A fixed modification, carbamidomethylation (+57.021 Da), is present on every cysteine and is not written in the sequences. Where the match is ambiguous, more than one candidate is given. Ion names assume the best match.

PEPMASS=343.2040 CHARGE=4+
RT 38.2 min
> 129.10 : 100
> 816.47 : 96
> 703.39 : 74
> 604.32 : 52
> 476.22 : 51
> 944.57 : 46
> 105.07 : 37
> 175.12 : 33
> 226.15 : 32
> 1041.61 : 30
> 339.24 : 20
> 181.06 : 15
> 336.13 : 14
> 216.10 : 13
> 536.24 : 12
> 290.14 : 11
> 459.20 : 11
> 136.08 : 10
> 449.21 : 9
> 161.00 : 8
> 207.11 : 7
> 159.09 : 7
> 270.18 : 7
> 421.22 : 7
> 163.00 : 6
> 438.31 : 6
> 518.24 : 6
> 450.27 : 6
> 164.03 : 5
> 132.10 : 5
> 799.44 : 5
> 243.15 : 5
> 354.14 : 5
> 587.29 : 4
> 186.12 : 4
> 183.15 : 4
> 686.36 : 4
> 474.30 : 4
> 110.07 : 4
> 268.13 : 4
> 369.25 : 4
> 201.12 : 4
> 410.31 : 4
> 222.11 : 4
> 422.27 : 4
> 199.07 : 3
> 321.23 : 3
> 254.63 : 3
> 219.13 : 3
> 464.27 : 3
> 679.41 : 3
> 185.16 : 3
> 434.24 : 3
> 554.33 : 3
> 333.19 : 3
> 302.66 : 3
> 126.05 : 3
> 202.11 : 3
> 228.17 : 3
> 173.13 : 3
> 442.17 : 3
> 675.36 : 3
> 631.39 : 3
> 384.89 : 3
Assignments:
y1 +R 175.12
y2 +D 290.14
y3 +W 476.22
y4 +K 604.32
y4++ 302.66
y5 +V 703.39
y6 +I 816.47
y7 +K 944.57
y8 +P 1041.61
b2 +LS 201.12
b5 +QPK 554.33
y3-NH3 459.20
y4-NH3 587.29
y5-NH3 686.36
y6-NH3 799.44
y7-NH3++ 464.27
a2 173.13
internal-SQ 216.10
internal-PK 226.15
internal-VK 228.17
internal-PKI 339.24
internal-PKIV 438.31
imm W 159.09
Call: LSQPKIVKWDR (very high)
PTMs: none
Precursor mass error: -0.6 ppm
Share of listed intensity explained: 60%
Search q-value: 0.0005
Protein: Beta-2-microglobulin (B2M, P61769)
Position in protein: 107-117
Observed mass: 1368.787 Da

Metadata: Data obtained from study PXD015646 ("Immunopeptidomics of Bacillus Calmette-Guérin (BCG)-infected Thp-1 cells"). Conditions of this sample: organism: Homo sapiens infected with Mycobacterium bovis BCG; strain: THP-1; material: macrophage-like cells (PMA-differentiated); treatment: infection with BCG-GFP; extract: HLA class I-bound peptides (W6/32 immunoprecipitation); fraction: pooled odd HPLC fractions. Proteolytic digestion was not part of the sample preparation. The instrument in this experiment was Orbitrap Fusion Lumos.